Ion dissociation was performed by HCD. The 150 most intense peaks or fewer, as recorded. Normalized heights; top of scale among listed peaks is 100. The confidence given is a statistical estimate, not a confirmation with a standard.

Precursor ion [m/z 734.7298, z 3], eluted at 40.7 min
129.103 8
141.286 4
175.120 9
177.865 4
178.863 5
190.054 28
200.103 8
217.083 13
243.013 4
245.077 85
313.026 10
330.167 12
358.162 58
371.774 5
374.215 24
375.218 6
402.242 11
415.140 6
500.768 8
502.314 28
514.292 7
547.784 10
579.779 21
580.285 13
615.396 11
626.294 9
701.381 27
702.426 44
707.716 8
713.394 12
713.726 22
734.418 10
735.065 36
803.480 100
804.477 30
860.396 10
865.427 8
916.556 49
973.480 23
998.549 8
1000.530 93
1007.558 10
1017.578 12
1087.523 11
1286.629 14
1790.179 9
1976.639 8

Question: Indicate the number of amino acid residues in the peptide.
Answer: Length: 19 residues.

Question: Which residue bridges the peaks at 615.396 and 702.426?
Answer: The observed gap, 87.030, agrees with the residue mass of serine (S), 87.032.

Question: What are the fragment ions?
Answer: y1 175.120, y3 374.215, y4 502.314, y5 615.396, y6 702.426, y7 803.480, y7 2+ 402.242, y8 916.556, b1 190.054, b7 860.396, b8 973.480, b9 1087.523, b10 2+ 579.779, b11 1286.629, y9-NH3 2+ 514.292, y18-NH3 2+ 998.549, b5-CH4SO 626.294, precursor-CH4SO 3+ 713.394, int. AQ 200.103, y3 M+1 375.218, b10 2+ M+1 580.285, precursor-CH4SO 3+ M+1 713.726, y7 M+1 804.477

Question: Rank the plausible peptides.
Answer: [+42.0106]-M[+15.9949]ENTRLGLNAQITSIKAQR
Match probability: 0.99

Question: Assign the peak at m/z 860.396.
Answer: m/z 860.396 is labelled b7, which refers to the first 7 residues (MENTRLG), charge 1+.

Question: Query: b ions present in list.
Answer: b1, b7, b8, b9, b10 and b11.

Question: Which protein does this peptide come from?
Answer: Cilia- and flagella-associated protein 53 (CFAP53, Q96M91), residues 227 to 245.

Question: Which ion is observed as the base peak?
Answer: m/z 803.480 is labelled y7, which refers to the last 7 residues (TSIKAQR), charge 1+.